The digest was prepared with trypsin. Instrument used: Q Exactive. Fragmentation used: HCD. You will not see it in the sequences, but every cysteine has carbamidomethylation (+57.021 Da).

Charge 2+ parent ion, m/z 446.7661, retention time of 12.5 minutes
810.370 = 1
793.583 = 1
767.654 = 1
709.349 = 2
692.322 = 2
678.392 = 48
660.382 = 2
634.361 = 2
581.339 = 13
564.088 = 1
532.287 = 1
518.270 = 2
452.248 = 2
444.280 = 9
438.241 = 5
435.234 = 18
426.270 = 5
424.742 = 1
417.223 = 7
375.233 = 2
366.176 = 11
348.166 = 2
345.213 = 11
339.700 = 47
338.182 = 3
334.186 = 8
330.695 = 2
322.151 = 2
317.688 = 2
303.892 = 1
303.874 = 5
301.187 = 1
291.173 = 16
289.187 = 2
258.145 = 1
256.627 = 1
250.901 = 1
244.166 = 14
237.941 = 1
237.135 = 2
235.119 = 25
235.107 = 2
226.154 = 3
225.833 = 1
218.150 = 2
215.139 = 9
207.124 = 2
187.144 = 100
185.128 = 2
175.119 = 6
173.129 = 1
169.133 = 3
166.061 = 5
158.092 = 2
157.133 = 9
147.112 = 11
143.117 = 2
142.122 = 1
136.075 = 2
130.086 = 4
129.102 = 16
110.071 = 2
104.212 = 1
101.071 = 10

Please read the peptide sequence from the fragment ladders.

The 2+ precursor at m/z 446.7661 corresponds to a neutral mass of 891.518 Da.

y series read C-terminus first; origin at water plus a proton (19.018):
y1 147.112: +128.094 = K
y2 244.166: +97.054 = P
y3 345.213: +101.047 = T
y4 444.280: +99.067 = V
y5 581.339: +137.059 = H
y6 678.392: +97.053 = P
From the end of the y ladder to the whole peptide (MH+): 214.13 = tentatively L/I + T, order unknown

These singly charged ions give only part of the sequence: (214.13 Da)PHVTPK.

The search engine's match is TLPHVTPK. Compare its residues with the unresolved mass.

- TL: calculated 214.132, observed 214.13
Total: 891.518 Da calculated, 891.518 Da from the precursor.

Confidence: 0.99
Explained peaks: y1 147.11 | y2 244.17 | y3 345.21 | y4 444.28 | y5 581.34 | y5(2+) 291.17 | y6 678.39 | y6(2+) 339.70 | b2 215.14 | y1-H2O 129.10 | y1-NH3 130.09 | y2-H2O 226.15 | y4-H2O 426.27 | y6-H2O 660.38 | y6-H2O(2+) 330.70 | a2 187.14 | int(PH-CO) 207.12 | int(PH) 235.12 | int(HV) 237.14 | int(PHV) 334.19 | int(HVT) 338.18 | int(PHVT) 435.23 | int(PHVTP) 532.29 | imm(H) 110.07